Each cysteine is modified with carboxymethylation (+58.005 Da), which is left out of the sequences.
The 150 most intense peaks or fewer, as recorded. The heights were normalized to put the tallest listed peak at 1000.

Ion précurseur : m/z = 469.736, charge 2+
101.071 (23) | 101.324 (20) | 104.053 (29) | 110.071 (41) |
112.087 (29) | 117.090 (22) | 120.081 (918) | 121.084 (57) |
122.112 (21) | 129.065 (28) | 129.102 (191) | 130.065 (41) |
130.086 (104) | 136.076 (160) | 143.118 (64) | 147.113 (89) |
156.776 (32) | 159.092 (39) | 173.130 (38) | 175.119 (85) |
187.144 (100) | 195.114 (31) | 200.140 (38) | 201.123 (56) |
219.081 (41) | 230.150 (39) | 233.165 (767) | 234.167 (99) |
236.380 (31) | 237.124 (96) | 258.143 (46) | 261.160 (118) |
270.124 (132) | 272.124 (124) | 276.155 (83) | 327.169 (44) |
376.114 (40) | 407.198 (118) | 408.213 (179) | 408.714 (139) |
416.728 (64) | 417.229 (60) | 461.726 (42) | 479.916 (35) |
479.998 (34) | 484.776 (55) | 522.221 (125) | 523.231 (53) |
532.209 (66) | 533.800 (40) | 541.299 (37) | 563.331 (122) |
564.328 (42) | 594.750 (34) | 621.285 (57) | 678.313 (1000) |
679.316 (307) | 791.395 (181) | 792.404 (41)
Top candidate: FLGVDMEK
Reliability: 99%
Monoisotopic mass: 937.4579 Da
Backbone bonds with an ion: 7 of 7
Observed mass: 937.457 Da
Order not shown by the fragments: none
Fragment assignments: 678.313 [y(6)]; 120.081 [imm(F)]; 233.165 [a(2)]; 679.316 [y(6) 13C]; 129.102 [y(1)-H2O]; 791.395 [y(7)]; 522.221 [y(4)]; 272.124 [GVD internal]; 407.198 [y(3)]; 261.160 [b(2)]; 130.086 [y(1)-NH3]; 234.167 [a(2) 13C]; 147.113 [y(1)]; 276.155 [y(2)]; 121.084 [imm(F) 13C]; 621.285 [y(5)]; 258.143 [y(2)-H2O]; 792.404 [y(7) 13C]; 376.114 [DME internal]; 104.053 [imm(M)]

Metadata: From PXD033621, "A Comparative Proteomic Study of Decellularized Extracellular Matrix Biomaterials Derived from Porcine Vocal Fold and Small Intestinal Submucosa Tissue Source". The sample was taken from Sus scrofa. Proteins were digested with trypsin. Recorded on Orbitrap Fusion.